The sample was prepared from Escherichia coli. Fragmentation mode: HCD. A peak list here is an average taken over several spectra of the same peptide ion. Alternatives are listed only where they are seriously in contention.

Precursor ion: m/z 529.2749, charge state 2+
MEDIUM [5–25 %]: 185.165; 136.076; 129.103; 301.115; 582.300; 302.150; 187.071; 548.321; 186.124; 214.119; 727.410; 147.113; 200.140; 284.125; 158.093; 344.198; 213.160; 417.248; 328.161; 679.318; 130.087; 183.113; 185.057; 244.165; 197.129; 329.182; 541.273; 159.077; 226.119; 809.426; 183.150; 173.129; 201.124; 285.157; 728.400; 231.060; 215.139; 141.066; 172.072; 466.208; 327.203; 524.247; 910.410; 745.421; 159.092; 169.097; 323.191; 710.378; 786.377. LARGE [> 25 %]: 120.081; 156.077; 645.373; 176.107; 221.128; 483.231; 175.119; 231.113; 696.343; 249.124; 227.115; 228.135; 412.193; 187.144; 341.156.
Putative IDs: {"FTINVAANAH": "confident"}
Modifications: none
Formula: C47H72N14O14
Calculated monoisotopic mass: 1056.5352 Da
Protein: Iron-sulfur cluster assembly protein SufD (sufD, P77689)
Location: 203-212
Taxon: Escherichia coli
Fragment assignments: {"Imm-F": 120.081, "y(1)": 156.077, "int NV-CO": 186.124, "int TI-CO": 187.144, "int TI-H2O": 197.129, "int IN-CO": 200.140, "int NV": 214.119, "int TI": 215.139, "a(2)": 221.128, "y(2)": 227.115, "int IN": 228.135, "b(2)-H2O": 231.113, "b(2)": 249.124, "int NVA": 285.157, "int INV": 327.203, "int AANA": 328.161, "int TIN": 329.182, "y(3)": 341.156, "b(3)-H2O": 344.198, "y(4)": 412.193, "y(5)-NH3": 466.208, "y(5)": 483.231, "y(6)": 582.300, "y(7)-NH3": 679.318, "y(7)": 696.343, "y(8)": 809.426}